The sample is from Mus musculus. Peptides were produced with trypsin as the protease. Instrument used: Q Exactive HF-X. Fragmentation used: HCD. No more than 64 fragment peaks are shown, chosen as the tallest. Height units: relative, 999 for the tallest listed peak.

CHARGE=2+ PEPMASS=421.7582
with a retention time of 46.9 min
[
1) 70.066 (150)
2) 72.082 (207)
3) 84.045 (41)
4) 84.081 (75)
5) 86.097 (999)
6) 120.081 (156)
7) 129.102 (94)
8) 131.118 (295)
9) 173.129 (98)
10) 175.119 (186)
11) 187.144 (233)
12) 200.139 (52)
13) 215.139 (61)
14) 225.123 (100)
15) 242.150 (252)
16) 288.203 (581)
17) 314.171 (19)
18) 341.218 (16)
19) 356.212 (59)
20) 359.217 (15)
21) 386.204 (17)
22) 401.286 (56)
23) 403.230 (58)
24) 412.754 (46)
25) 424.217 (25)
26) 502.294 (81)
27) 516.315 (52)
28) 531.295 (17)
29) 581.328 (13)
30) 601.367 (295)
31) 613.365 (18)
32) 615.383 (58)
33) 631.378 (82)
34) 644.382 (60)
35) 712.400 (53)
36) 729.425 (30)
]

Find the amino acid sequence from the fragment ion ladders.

The precursor at m/z 421.7582, charge 2+, has a neutral mass of 841.502 Da.

Stepping through the y ions from the C-terminus, beginning from water plus a proton (19.018):
y1 175.119: +156.101 = R
y2 288.203: +113.084 = L/I
y3 403.230: +115.027 = D
y4 502.294: +99.064 = V
y5 601.367: +99.073 = V
y6 729.425: +128.058 = Q
The whole peptide (MH+) lies 113.08 above the last y ion, matching L/I

b ladder as read from the N-terminus, with a proton (1.007) as the base:
b2 242.150: +241.143 = a mass that would fit L/I + Q
b3 341.218: +99.068 = V

The peptide LQVVDLR is the match, with a theoretical mass of 841.502 Da. Telling L from I takes more than these masses.

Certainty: secure, 99%
Ions assigned: [(72.082, "imm(V)"), (84.045, "imm(Q-NH3)"), (86.097, "imm(L/I)"), (175.119, "y1"), (225.123, "b2-NH3"), (242.150, "b2"), (288.203, "y2"), (314.171, "VVD internal"), (341.218, "b3"), (356.212, "y6-H2O^2"), (386.204, "y3-NH3"), (403.230, "y3"), (412.754, "prec-H2O^2"), (502.294, "y4"), (601.367, "y5"), (712.400, "y6-NH3"), (729.425, "y6")]